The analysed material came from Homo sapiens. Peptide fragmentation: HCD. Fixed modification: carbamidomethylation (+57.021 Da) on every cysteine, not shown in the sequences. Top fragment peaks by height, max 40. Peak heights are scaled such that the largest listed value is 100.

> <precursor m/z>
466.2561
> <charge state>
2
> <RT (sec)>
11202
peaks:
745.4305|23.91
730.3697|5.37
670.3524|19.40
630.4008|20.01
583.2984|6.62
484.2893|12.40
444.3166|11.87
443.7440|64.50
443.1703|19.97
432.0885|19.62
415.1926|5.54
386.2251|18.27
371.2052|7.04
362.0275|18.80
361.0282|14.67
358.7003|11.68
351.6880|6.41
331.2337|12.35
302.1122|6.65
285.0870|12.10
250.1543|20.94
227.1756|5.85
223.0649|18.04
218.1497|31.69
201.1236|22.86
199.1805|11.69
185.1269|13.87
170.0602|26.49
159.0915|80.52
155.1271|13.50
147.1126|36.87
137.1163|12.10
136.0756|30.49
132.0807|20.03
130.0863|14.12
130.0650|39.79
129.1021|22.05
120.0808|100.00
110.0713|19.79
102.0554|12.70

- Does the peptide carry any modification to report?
  Nope.

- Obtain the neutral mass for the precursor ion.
  Evaluating 2 × (m/z − 1.00728) gives 930.498 Da.

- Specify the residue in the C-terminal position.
  Lysine (K)

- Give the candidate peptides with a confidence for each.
  1. WDWLLAK [near certain, 99%]

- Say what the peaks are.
  129.1021 y1-H2O
130.0863 y1-NH3
147.1126 y1
159.0915 imm W
201.1236 y2-NH3
218.1497 y2
302.1122 b2
331.2337 y3
444.3166 y4
484.2893 internal WLLA
630.4008 y5
745.4305 y6

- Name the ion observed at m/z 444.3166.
  The signal at m/z 444.3166 is annotated y4: the last 4 residues (LLAK), charge 1+.

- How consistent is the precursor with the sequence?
  Calc. m/z 466.2554, error +1.4 ppm.